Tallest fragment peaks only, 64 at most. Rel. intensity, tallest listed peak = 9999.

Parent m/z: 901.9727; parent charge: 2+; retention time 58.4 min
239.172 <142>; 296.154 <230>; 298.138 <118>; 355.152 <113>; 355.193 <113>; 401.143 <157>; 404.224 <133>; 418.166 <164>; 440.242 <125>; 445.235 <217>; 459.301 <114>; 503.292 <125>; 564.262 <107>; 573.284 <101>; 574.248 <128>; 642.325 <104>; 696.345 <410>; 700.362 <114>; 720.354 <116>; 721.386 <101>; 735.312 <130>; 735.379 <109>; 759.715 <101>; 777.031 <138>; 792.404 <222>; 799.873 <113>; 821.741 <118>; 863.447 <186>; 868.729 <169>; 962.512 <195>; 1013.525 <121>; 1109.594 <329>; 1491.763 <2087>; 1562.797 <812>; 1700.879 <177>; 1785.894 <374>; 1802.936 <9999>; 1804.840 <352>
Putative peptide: C[Carbamidomethyl]KELGVNVALSEVWAK
Confidence: low, 60%
Peak assignments: 401.143 b(3)-NH3+ | 404.224 y(3)+ | 503.292 y(4)+ | 642.325 b(12)-NH3++ | 700.362 b(13)++ | 1802.936 precursor+

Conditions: Protein cleavage by trypsin.